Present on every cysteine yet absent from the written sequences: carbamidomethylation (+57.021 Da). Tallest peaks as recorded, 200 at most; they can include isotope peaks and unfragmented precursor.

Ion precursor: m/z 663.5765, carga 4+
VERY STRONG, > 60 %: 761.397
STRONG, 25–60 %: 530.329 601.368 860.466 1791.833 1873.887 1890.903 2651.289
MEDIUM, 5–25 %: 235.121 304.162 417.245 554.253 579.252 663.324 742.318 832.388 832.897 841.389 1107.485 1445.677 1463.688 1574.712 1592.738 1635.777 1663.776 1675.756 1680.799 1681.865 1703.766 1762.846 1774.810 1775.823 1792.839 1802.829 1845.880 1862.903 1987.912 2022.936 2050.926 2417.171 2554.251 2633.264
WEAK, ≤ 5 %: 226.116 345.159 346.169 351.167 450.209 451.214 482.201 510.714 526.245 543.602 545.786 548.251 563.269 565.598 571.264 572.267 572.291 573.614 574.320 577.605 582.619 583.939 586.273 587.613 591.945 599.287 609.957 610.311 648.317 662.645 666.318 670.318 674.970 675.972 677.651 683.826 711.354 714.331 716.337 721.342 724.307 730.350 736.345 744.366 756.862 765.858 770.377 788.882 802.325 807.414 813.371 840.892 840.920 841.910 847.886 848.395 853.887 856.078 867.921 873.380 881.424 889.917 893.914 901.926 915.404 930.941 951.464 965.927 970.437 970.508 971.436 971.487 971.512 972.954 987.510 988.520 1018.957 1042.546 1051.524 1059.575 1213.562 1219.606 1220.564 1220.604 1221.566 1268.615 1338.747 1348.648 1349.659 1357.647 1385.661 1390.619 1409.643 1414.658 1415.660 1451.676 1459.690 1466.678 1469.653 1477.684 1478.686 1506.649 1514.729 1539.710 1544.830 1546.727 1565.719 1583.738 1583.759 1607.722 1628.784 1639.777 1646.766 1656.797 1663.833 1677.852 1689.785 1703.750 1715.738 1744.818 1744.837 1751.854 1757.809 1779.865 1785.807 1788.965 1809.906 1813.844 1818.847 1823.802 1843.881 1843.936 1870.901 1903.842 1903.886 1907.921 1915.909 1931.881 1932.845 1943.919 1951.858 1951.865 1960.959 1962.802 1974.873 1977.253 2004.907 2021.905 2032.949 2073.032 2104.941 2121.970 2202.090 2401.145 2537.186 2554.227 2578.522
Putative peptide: PHSQEYVEHLKDEAQVCAIIER
How sure: 0.99
Modifications: only the fixed ones
Molecular formula: C114H179N33O38S
Matched intensity: 64%
Protein match: Eukaryotic translation initiation factor 3 subunit C (Eif3c, Q8R1B4)
Species: Mus musculus
Neutral mass: 2650.277 Da
What each peak is:
304.162 → y2
417.245 → y3
530.329 → y4
601.368 → y5
761.397 → y6
860.466 → y7
988.520 → y8
1059.575 → y9
1544.830 → y13
1681.865 → y14
2073.032 → y17
2202.090 → y18
2417.171 → y20
2554.251 → y21
235.121 → b2
450.209 → b4
579.252 → b5
742.318 → b6
841.389 → b7
970.437 → b8
1107.485 → b9
554.253 → b9(2+)
1220.564 → b10
1348.648 → b11
1463.688 → b12
1592.738 → b13
1663.776 → b14
832.388 → b14(2+)
1791.833 → b15
1890.903 → b16
2050.926 → b17
2121.970 → b18
744.366 → y6-17
970.508 → y8-18
971.487 → y8-17
1042.546 → y9-17
2537.186 → y21-17
1268.615 → y21-18(2+)
724.307 → b6-18
666.318 → b11-17(2+)
1445.677 → b12-18
1574.712 → b13-18
1646.766 → b14-17
1774.810 → b15-17
1873.887 → b16-17
2104.941 → b18-17
1635.777 → a14
1862.903 → a16
2022.936 → a17
2651.289 → parent
345.159 → int CAI
482.201 → int HSQE
832.897 → b14(2+)+i
971.512 → y8-18+i
1221.566 → b10+i
1349.659 → b11+i
1775.823 → b15-17+i
1792.839 → b15+i

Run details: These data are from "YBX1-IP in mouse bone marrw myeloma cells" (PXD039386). The sample derives from Mus musculus. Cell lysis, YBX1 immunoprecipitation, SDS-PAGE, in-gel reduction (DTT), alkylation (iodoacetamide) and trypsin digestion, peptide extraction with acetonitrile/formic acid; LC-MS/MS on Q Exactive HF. Experimental condition: material: bone marrow myeloma cells; treatment: immunoprecipitation with anti-YBX1 antibody; extract: YBX1 immunoprecipitate, in-gel trypsin digest. Digestion was done with trypsin. Measured on Q Exactive HF (CID).